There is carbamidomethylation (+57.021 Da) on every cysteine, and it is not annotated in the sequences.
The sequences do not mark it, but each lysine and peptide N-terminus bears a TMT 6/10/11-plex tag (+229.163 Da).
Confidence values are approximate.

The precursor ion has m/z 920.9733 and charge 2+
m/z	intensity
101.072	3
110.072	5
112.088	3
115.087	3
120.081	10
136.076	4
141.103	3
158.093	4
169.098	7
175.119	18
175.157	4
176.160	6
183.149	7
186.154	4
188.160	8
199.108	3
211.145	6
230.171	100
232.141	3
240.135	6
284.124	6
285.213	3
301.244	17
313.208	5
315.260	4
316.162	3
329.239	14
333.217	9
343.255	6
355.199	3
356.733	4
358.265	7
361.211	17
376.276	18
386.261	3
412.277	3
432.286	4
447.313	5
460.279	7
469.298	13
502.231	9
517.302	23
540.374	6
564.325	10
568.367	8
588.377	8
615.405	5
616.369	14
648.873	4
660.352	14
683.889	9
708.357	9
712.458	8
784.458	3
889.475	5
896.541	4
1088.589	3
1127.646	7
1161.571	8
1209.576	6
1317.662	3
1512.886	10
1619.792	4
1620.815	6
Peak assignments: 175.12 is y1; 232.14 is y2; 361.21 is b1; 460.28 is b2; 517.30 is b3; 616.37 is b4; 784.46 is b6; 158.09 is y1-NH3; 316.16 is y3-NH3; 660.35 is y6-CH4SO; 1161.57 is y11-CH4SO; 1317.66 is y13-CH4SO; 333.22 is a1; 432.29 is a2; 588.38 is a4; 240.14 is internal PAA; 502.23 is internal PAAFD; 112.09 is immonium R-NH3; 120.08 is immonium F; 230.17 is intact tag
Likeliest peptide: MVGVPAAFDM[Oxidation]MLTGR - 60%; alternatively MVGVPAAFDMM[Oxidation]LTGR - 40%
Source protein: Trifunctional enzyme subunit alpha, mitochondrial (Hadha, Q8BMS1)
Taxon: Mus musculus

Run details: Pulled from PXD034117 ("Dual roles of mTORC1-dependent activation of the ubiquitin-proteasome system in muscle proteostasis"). Species of origin: Mus musculus. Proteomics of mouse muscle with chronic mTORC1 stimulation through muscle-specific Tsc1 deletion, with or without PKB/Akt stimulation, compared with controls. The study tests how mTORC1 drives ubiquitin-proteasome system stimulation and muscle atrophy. Experimental condition: material: skeletal muscle. Digestion enzyme: trypsin. Instrument of acquisition: Q Exactive HF.